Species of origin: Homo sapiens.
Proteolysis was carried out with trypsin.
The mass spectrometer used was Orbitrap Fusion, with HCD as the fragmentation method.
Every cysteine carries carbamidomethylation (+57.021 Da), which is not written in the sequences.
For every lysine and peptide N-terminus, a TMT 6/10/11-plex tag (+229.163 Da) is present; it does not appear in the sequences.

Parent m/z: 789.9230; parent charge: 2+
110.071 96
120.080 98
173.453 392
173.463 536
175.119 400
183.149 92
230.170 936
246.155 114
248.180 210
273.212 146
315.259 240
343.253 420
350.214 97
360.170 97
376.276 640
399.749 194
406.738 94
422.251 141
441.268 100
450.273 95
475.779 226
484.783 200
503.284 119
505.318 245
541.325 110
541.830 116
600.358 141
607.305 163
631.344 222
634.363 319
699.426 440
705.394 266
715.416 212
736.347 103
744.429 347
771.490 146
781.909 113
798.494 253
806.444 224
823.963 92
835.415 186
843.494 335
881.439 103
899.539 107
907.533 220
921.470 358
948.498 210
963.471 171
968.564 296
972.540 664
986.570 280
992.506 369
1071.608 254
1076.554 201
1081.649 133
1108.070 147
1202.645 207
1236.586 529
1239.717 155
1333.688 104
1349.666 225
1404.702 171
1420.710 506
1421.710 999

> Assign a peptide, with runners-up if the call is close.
{"LCQLVEVMMAR": "very strong"}

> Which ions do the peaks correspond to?
y1 = 175.12, tag ion = 230.17, y2 = 246.16, a1 = 315.26, b1 = 343.25, y3-NH3 = 360.17, int. LVEV = 441.27, b2 = 503.28, y5 = 607.31, b3 = 631.34, y6 = 736.35, b4 = 744.43, y7 = 835.42, b5 = 843.49, y8 = 948.50, b6 = 972.54, b7 = 1071.61, y9 = 1076.55, b8 = 1202.65, y10 = 1236.59, b9 = 1333.69